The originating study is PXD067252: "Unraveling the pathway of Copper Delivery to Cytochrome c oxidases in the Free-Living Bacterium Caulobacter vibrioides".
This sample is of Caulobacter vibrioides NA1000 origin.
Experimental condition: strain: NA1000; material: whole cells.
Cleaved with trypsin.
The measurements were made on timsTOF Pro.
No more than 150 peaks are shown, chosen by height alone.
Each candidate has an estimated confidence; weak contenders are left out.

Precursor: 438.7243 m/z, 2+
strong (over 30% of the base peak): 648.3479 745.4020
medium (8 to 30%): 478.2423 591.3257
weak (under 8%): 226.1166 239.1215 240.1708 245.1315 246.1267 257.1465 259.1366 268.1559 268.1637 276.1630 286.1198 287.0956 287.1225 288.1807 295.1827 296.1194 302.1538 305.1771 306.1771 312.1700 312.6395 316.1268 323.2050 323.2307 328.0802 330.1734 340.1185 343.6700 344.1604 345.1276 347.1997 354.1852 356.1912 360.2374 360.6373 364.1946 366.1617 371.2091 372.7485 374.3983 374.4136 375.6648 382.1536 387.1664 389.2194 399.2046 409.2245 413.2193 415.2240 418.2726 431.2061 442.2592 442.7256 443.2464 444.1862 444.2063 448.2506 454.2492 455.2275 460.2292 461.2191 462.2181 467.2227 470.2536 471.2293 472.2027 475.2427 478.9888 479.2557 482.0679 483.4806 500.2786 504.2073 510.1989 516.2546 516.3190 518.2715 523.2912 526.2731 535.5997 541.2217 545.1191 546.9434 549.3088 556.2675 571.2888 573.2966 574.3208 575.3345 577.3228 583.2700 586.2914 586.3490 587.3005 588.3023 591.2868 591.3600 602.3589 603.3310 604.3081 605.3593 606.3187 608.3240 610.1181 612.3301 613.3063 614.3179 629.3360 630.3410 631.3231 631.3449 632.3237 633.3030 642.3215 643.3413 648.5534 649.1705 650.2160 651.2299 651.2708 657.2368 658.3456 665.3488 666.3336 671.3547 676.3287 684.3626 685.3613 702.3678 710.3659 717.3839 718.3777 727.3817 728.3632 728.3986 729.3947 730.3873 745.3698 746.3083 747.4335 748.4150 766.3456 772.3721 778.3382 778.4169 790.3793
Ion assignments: 276.1630 = y2 +TR | 347.1997 = y3 +A | 478.2423 = y4 +M | 591.3257 = y5 +L | 648.3479 = y6 +G | 745.4020 = y7 +P | 286.1198 = b3 +MPG | 399.2046 = b4 +L | 259.1366 = y2-NH3 | 330.1734 = y3-NH3 | 460.2292 = y4-H2O | 461.2191 = y4-NH3 | 630.3410 = y6-H2O | 631.3231 = y6-NH3 | 727.3817 = y7-H2O | 364.1946 = y7-H2O++ | 583.2700 = b6-H2O | 371.2091 = a4 | 245.1315 = internal LM | 268.1637 = internal PGL | 302.1538 = internal GLM | 571.2888 = internal PGLMAT
Best hit: MPGLMATR (confidence 99%)
Formula: C36H65N11O10S2; Monoisotopic mass: 875.4357 Da; Error: -1.9 ppm; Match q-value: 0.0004; From protein: Adenosylhomocysteinase (ahcY, Q9ABH0); Protein positions: 26-33; Residues the ladder does not order: T7-R8